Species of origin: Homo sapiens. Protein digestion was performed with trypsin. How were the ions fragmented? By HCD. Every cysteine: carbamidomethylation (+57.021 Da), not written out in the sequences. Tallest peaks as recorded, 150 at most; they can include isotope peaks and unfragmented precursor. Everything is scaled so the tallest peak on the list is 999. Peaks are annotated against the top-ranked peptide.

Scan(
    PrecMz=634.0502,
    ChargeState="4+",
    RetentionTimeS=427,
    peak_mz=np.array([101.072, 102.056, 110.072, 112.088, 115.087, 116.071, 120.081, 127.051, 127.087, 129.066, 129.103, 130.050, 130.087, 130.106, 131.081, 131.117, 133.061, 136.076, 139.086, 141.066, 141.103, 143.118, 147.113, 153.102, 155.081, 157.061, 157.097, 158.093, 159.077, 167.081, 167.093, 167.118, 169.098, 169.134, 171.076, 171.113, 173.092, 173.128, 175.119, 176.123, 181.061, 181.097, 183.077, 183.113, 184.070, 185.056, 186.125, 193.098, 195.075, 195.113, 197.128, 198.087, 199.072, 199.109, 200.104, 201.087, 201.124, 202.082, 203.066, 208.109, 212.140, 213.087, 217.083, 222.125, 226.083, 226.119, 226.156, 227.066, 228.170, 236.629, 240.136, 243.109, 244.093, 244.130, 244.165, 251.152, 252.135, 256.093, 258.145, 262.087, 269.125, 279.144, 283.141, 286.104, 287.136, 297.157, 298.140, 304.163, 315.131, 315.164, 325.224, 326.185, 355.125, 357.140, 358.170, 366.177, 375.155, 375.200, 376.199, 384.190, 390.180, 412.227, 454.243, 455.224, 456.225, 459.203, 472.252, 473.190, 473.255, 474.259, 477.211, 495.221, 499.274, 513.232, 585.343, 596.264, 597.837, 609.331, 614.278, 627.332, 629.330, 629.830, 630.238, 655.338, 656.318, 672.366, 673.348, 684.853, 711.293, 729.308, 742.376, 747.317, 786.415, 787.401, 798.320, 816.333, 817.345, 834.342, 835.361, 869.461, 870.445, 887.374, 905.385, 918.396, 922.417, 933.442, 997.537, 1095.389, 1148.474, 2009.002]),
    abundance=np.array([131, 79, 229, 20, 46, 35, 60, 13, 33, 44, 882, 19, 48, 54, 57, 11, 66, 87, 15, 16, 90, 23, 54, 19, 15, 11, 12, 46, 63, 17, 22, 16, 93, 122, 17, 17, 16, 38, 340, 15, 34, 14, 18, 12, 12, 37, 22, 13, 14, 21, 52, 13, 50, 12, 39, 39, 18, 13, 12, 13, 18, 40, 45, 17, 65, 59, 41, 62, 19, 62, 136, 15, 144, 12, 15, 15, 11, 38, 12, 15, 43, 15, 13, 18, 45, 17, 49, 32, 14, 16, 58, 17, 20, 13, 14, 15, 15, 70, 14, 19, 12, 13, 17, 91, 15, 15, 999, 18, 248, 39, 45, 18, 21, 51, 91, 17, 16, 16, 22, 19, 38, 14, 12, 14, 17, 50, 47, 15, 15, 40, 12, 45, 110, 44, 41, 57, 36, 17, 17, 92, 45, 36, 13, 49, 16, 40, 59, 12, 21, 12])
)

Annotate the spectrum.
y1 +R = 175.119; y2 +E = 304.163; y3 +A = 375.200; y4 +P = 472.252; y4++ = 236.629; y5 +L = 585.343; y6 +S = 672.366; y7 +N = 786.415; y8 +M[Oxidation] = 933.442; y11++ +PVK = 629.330; b2 +EK = 258.145; b3 +G = 315.164; b7 = 747.317; b8 +S = 834.342; b9 +A = 905.385; b11 +QD = 1148.474; y1-NH3 = 158.093; y2-NH3 = 287.136; y3-NH3 = 358.170; y4-H2O = 454.243; y4-NH3 = 455.224; y6-NH3 = 655.338; y9-CH4SO = 997.537; y12-NH3++ = 684.853; y13-NH3++ = 742.376; b2-H2O = 240.136; b3-H2O = 297.157; b3-NH3 = 298.140; b4-H2O = 384.190; b5-H2O = 513.232; b6-H2O = 614.278; b7-H2O = 729.308; b8-H2O = 816.333; b9-H2O = 887.374; b17-H2O++ = 922.417; a1 = 102.056; internal AQD = 315.131; internal PVK = 325.224; internal KM[Oxidation]N = 390.180; internal KM[Oxidation]NS = 477.211; imm. Q = 101.072; imm. R-NH3 = 112.088; y1 iso1 = 176.123; y3 iso1 = 376.199; y4-NH3 iso1 = 456.225; y4 iso1 = 473.255; y4 iso2 = 474.259; y11++ iso1 = 629.830

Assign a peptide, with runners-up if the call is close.
EKGSETDSAQDQPVKM[Oxidation]NSLPAER, 0.99

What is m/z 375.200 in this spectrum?
Peak m/z 375.200 -> y3: the last 3 residues (AER), charge 1+.

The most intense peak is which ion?
Ion y4 is the peak at m/z 472.252: the last 4 residues (PAER), charge 1+.